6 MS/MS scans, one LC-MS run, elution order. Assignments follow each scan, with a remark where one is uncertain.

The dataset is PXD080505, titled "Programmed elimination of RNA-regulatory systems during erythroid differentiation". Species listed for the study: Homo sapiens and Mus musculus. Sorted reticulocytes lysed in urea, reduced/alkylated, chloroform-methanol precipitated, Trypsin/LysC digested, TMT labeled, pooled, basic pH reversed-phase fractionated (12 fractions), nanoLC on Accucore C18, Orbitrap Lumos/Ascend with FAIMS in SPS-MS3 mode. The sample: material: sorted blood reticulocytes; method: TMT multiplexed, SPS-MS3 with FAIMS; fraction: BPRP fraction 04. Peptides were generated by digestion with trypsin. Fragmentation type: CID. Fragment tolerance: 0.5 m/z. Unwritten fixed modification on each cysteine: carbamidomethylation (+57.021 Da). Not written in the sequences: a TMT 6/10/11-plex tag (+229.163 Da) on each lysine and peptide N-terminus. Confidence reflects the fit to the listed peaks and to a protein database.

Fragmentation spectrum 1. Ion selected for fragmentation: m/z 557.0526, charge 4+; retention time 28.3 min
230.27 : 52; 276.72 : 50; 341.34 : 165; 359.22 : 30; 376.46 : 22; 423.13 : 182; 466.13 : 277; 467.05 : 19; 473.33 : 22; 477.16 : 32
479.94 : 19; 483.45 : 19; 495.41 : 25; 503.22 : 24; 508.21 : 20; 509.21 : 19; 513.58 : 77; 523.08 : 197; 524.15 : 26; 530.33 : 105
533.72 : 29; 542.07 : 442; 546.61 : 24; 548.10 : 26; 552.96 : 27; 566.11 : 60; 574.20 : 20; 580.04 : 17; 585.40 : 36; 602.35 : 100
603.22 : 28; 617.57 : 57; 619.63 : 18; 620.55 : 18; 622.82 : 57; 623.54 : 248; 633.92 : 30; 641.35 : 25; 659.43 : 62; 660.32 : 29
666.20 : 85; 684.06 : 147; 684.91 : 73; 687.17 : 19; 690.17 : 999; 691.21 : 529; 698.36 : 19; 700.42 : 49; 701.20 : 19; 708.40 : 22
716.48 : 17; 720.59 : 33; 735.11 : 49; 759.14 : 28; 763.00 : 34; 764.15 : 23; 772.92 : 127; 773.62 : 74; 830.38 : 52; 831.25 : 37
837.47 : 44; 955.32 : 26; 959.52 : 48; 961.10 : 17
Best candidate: no peptide assigned

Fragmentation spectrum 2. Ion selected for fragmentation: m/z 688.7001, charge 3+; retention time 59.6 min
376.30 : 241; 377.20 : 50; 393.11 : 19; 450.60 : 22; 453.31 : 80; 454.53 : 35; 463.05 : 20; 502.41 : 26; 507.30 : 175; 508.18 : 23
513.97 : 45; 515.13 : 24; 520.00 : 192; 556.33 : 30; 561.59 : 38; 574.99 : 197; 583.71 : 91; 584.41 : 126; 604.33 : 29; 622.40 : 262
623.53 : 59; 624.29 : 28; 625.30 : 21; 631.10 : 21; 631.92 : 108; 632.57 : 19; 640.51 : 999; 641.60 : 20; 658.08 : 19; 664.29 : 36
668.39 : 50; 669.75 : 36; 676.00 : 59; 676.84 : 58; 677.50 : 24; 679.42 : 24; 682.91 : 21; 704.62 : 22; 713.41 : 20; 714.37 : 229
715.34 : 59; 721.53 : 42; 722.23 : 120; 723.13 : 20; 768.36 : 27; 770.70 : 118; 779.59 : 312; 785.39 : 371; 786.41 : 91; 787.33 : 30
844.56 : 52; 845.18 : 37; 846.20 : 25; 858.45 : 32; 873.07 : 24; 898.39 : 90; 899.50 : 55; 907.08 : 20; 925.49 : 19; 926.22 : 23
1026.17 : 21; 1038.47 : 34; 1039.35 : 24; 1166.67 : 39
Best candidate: DGTAGT(-h2o)PNLQLYDMK
Certainty: possible, 45%
Lower-ranked matches: DGT(-h2o)AGTPNLQLYDMK (unlikely, 25%); D(-h2o)GTAGTPNLQLYDMK (unlikely, 20%)
Species: Mus musculus
Peak identities (best match): 376.30 (y1) | 507.30 (y2) | 622.40 (y3) | 785.39 (y4) | 898.39 (y5) | 676.00 (y9(2+)) | 714.37 (b6) | 925.49 (b8) | 1038.47 (b9) | 520.00 (b9(2+)) | 1166.67 (b10) | 583.71 (b10(2+)) | 640.51 (b11(2+)) | 722.23 (b12(2+)) | 779.59 (b13(2+)) | 604.33 (y3-H2O) | 768.36 (y4-NH3) | 556.33 (b4-H2O) | 574.99 (b10-H2O(2+)) | 377.20 (y1+i) | 508.18 (y2+i) | 623.53 (y3+i) | 715.34 (b6+i) | 786.41 (y4+i) | 899.50 (y5+i) | 1039.35 (b9+i)

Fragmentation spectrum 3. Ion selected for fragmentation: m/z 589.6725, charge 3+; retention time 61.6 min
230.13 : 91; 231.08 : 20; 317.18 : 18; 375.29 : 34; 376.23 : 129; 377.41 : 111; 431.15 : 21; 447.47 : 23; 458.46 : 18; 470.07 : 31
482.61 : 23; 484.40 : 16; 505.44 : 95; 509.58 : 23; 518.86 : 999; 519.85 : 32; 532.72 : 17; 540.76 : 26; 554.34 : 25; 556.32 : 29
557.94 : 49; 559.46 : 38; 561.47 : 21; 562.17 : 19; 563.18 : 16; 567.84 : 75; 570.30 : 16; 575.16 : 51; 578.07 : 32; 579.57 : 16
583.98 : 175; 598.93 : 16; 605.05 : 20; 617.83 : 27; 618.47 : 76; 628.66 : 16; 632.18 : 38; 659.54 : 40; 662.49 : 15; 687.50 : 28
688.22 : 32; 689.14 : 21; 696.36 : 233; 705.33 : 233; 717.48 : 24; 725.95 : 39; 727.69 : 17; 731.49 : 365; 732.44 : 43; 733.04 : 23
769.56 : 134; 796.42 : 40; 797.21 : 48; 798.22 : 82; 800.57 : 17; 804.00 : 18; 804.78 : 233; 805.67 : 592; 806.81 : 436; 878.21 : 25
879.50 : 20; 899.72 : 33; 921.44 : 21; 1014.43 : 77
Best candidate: SNQQLVDIIEK plus a sodium ion in place of a proton (+21.982 Da), site not determined
Certainty: probable, 90%
Species: Homo sapiens
Peak identities: 376.23 (y1) | 505.44 (y2) | 618.47 (y3) | 731.49 (y4) | 540.76 (y7(2+)) | 605.05 (y8(2+)) | 725.95 (y10(2+)) | 431.15 (b2) | 559.46 (b3) | 899.72 (b6) | 518.86 (b7(2+)) | 696.36 (b10(2+)) | 583.98 (precursor-H2O(3+)) | 732.44 (y4+i)

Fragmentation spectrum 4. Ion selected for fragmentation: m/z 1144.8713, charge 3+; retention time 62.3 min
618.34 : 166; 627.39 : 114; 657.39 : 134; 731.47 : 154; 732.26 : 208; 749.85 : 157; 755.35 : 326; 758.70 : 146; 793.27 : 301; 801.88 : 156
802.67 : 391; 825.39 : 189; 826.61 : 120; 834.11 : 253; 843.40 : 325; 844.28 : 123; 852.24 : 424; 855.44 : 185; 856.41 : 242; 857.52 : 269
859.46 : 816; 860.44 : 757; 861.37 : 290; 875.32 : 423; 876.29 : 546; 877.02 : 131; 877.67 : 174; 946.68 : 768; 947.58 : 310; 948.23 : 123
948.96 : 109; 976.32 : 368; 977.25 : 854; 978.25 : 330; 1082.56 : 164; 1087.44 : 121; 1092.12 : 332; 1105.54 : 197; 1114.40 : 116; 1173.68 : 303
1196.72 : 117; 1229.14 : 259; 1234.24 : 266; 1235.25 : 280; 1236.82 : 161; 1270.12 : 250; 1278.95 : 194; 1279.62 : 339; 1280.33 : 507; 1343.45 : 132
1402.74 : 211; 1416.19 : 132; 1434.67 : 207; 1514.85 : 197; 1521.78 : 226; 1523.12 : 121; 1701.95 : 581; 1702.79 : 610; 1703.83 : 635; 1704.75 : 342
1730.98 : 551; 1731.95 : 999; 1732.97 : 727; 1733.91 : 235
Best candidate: SSVDIQ(deam)SPEGGDNSVPLSSIEQTPNEESSNV
Certainty: possible, 50%
Lower-ranked matches: SSVDIQSPEGGDNSVPLSSIEQTPN(deam)EESSNV (unlikely, 10%); SSVDIQSPEGGDN(deam)SVPLSSIEQTPNEESSNV (unlikely, 10%); SSVDIQSPEGGDNSVPLSSIEQTPNEESSN(deam)V (unlikely, 10%); other (unlikely, 20%)
Peak identities (best match): 875.32 (y8) | 976.32 (y9) | 1730.98 (y16) | 618.34 (b4) | 731.47 (b5) | 1173.68 (b9) | 1402.74 (b12) | 852.24 (b15(2+)) | 1229.14 (b22(2+)) | 1279.62 (b23(2+)) | 1087.44 (y10-NH3) | 948.23 (b17-H2O(2+))

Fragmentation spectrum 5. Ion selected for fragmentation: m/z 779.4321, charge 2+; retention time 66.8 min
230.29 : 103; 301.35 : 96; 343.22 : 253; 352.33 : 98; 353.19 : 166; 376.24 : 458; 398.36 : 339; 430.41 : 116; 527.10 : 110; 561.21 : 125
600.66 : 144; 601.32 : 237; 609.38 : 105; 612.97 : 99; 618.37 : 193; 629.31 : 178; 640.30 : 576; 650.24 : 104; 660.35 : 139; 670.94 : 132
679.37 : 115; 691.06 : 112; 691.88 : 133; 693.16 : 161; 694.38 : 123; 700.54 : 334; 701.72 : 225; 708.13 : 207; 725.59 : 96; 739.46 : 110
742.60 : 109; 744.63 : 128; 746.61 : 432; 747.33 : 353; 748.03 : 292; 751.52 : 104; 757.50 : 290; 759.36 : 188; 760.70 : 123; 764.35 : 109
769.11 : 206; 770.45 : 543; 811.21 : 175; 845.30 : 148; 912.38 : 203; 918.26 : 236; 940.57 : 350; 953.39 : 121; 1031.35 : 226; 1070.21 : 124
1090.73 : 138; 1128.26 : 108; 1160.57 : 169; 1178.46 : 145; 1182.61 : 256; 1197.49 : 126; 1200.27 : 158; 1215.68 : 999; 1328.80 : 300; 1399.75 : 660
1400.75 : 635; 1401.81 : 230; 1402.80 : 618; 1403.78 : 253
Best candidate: ISMVEELEK plus a sodium ion in place of a proton (+21.982 Da), site not determined
Certainty: probable, 90%
Species: Mus musculus
Peak identities: 376.24 (y1) | 527.10 (y2) | 640.30 (y3) | 1215.68 (y8) | 343.22 (b1) | 430.41 (b2) | 561.21 (b3) | 660.35 (b4) | 918.26 (b6) | 1031.35 (b7) | 1182.61 (b8) | 1197.49 (y8-H2O) | 770.45 (precursor-H2O(2+))

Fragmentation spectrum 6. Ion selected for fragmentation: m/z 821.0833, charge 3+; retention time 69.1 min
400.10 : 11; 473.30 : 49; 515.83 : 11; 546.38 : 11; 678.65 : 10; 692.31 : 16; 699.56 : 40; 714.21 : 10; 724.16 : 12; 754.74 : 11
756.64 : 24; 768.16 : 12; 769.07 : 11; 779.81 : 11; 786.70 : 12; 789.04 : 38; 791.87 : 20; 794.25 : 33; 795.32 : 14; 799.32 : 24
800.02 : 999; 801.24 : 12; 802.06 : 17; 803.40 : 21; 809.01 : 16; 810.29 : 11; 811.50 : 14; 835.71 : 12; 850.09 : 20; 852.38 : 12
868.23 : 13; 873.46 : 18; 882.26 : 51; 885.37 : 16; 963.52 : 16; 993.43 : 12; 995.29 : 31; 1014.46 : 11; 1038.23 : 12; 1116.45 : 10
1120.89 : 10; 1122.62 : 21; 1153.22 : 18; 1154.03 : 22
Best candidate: unidentified